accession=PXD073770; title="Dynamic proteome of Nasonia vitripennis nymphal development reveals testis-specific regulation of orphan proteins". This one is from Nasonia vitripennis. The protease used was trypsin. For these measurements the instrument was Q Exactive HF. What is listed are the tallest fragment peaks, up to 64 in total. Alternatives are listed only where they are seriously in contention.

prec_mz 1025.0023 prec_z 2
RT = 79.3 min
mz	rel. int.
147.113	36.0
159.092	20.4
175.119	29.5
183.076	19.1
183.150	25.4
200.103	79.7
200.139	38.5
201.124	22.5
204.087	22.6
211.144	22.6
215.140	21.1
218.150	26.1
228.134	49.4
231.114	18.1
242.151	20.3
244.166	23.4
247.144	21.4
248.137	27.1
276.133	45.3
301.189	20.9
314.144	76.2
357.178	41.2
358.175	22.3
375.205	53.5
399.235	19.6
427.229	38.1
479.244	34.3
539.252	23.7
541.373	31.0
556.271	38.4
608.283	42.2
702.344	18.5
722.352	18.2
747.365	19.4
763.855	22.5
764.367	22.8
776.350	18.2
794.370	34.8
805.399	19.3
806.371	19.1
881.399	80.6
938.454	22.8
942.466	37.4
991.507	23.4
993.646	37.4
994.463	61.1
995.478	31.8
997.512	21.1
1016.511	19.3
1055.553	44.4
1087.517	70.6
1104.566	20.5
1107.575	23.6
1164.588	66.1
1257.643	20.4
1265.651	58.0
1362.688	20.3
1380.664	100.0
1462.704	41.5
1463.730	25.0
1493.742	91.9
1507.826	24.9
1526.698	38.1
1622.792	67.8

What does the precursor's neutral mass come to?
Using (m/z − 1.00728) × 2, the mass is 2047.990 Da.

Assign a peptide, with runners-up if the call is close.
AQNLEIDTGIISWESSSAK (0.90)

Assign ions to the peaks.
ion	m/z
y_1	147.113
y_2	218.150
y_5	479.244
y_6	608.283
y_7	794.370
y_8	881.399
y_10	1107.575
y_11	1164.588
y_12	1265.651
y_13	1380.664
y_14	1493.742
y_14^2+	747.365
y_15	1622.792
b_2	200.103
b_3	314.144
b_4	427.229
b_5	556.271
b_9	942.466
b_10	1055.553
y_2-H2O	200.139
y_2-NH3	201.124
y_7-H2O	776.350
b_2-NH3	183.076
b_5-NH3	539.252
a_4	399.235
parent-NH3^2+	1016.511
int(NL)	228.134
int(NLE)	357.178
imm(W)	159.092